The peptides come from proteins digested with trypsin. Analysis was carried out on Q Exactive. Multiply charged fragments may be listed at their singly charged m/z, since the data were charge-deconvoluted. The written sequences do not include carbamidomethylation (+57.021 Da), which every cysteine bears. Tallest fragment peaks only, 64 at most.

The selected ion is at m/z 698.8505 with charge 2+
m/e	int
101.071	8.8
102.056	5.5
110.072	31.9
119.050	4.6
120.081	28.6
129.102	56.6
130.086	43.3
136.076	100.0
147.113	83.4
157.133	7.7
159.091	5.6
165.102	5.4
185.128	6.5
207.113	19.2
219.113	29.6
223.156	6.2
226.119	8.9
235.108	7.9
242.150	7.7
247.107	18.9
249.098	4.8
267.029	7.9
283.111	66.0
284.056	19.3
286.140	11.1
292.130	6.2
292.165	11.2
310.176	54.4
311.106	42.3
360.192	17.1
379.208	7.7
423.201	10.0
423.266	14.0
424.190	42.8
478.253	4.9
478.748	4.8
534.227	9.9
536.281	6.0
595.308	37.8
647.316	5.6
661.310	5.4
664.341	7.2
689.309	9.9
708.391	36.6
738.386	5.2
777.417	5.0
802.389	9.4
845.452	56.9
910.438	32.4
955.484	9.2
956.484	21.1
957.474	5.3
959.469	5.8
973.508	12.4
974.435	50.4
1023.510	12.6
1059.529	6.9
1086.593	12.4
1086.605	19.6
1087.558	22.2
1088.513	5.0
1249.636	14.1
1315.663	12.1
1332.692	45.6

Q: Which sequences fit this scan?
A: M[Oxidation]YLQHLGDIYK
Reliability: confident

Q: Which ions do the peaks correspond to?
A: 147.113: y1; 310.176: y2; 595.308: y5; 708.391: y6; 845.452: y7; 973.508: y8; 1086.593: y9; 311.106: b2; 424.190: b3; 689.309: b5; 802.389: b6; 974.435: b8; 129.102: y1-H2O; 130.086: y1-NH3; 292.165: y2-H2O; 956.484: y8-NH3; 478.253: y8-H2O++; 478.748: y8-NH3++; 247.107: b2-CH4SO; 360.192: b3-CH4SO; 910.438: b8-CH4SO; 283.111: a2; 661.310: a5; 242.150: LQ internal; 286.140: LGD internal; 379.208: LQH internal; 423.201: HLGD internal; 101.071: immonium Q; 110.072: immonium H; 136.076: immonium Y

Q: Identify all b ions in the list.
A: b2, b3, b5, b6 and b8.